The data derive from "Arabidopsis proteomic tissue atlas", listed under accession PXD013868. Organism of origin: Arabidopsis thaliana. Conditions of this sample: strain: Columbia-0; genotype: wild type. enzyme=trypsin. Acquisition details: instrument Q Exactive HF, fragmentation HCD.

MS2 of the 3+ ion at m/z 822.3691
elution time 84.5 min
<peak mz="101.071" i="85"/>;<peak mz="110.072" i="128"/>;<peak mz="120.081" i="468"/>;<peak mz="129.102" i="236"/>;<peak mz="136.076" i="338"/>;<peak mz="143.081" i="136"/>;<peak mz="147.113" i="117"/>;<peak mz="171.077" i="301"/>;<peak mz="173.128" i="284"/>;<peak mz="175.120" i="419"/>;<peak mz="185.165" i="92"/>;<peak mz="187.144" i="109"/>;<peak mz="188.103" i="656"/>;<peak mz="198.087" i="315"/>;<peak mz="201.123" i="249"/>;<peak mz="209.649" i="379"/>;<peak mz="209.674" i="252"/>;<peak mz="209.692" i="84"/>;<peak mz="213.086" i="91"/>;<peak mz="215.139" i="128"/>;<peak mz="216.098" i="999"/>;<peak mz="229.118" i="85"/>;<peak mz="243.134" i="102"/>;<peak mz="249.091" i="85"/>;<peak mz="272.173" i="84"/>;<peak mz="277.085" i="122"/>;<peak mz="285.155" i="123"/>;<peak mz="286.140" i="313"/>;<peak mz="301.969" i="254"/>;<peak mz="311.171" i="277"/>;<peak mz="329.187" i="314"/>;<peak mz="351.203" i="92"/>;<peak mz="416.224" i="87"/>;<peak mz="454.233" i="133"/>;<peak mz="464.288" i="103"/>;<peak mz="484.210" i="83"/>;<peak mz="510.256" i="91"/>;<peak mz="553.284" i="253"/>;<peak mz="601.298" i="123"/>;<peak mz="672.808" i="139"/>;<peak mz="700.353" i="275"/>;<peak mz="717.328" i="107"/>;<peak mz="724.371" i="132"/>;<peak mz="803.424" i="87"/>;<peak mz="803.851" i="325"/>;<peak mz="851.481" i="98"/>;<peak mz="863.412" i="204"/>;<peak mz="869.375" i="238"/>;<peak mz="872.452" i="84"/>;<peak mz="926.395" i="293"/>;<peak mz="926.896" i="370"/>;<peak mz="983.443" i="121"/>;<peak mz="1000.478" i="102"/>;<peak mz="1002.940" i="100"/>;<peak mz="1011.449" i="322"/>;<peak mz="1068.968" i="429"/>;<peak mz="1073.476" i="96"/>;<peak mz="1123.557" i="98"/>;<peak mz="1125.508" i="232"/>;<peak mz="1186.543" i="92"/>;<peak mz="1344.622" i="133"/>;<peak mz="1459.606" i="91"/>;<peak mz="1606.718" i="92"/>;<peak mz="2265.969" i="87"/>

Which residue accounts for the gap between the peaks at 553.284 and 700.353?
Delta = 147.069; match: phenylalanine (F) (residue mass 147.068).

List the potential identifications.
1. NTLDGLNMFDGTDAHYFHSGPR, probability 99%

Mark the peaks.
216.098 is b2 | 188.103 is a2 | 120.081 is Imm-F | 1068.968 is b19++ | 175.120 is y1 | 926.896 is y16++ isotope | 136.076 is Imm-Y | 803.851 is y14++ | 1011.449 is y18++ | 198.087 is b2-H2O | 329.187 is b3 | 286.140 is int LDG | 926.395 is y16++ | 311.171 is b3-H2O | 700.353 is y6 | 553.284 is y5 | 201.123 is int LD-CO | 869.375 is y15++ | 1125.508 is y20++ | 863.412 is y7 | 672.808 is y12++ | 1344.622 is y12 | 110.072 is Imm-H | 215.139 is int TL | 285.155 is int GLN | 983.443 is y8-NH3 | 187.144 is int TL-CO | 1000.478 is y8 | 1002.940 is y18-NH3++ | 1606.718 is y14 | 1186.543 is y10 | 416.224 is y4 | 229.118 is int LD | 272.173 is y2 | 484.210 is b5-NH3

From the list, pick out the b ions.
b2, b3 and b19.

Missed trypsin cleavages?
Zero missed sites.

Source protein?
1,4-alpha-glucan-branching enzyme 2-2, chloroplastic/amyloplastic (SBE2.2, Q9LZS3), residues 389 to 410 (not unique: other genes encoding it, 3).